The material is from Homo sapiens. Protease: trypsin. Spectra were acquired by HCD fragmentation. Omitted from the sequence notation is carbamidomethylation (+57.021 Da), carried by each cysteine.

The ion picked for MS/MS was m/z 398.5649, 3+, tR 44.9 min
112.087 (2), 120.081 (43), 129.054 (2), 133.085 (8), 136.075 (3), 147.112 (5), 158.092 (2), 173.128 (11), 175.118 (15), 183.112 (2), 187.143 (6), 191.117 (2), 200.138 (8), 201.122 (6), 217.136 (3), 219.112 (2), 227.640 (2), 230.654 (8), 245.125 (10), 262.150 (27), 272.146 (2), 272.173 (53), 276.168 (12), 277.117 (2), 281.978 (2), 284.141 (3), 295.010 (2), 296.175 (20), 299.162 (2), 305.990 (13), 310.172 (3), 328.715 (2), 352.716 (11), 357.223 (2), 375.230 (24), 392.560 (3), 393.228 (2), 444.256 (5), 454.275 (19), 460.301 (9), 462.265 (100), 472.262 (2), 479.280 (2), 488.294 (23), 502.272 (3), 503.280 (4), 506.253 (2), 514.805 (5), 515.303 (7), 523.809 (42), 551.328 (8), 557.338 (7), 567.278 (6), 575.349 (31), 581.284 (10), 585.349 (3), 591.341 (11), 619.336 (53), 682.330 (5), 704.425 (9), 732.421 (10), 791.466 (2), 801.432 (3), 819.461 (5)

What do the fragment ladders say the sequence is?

The neutral mass of the precursor (m/z 398.5649, 3+) is 1192.673 Da.

From a start of water plus a proton (19.018), the y ions read from the C-terminal end:
y1 175.118: +156.100 = R
y2 262.150: +87.032 = S
y3 375.230: +113.080 = L/I
y4 462.265: +87.035 = S
y5 575.349: +113.084 = L/I
Subtracting the last y ion from MH+: 618.33 = a stretch of undetermined residues

b ladder from the N-terminus, baseline proton = 1.007:
b2 219.112: +218.105 = possibly A + F
b4 488.294: +269.182 = possibly L/I + R
b5 619.336: +131.042 = M
b6 732.421: +113.085 = L/I

These steps get as far as [218.105 Da][269.182 Da]MLSLSR, leaving the gaps open. Read L as L or I.

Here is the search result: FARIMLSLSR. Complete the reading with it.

Gap 218.105 -> FA (218.106)
Gap 269.182 -> RI (269.185)
Peptide mass: 1192.675 Da (calculated).

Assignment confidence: near certain
Peak annotations: {"112.09": "imm. R-NH3", "120.08": "imm. F", "158.09": "y1-NH3", "173.13": "LS-CO internal", "175.12": "y1", "183.11": "LS-H2O internal", "191.12": "a2", "201.12": "LS internal", "219.11": "b2", "245.13": "y2-NH3", "262.15": "y2", "310.17": "b5^2+", "357.22": "y3-H2O", "375.23": "y3", "392.56": "prec-H2O^3+", "444.26": "y4-H2O", "460.30": "a4", "462.27": "y4", "479.28": "y8-H2O^2+", "488.29": "b4", "514.81": "y9-H2O^2+", "515.30": "y9-H2O^2+ isotope", "523.81": "y9^2+", "557.34": "y5-H2O", "575.35": "y5", "591.34": "a5", "619.34": "b5", "704.43": "a6", "732.42": "b6"}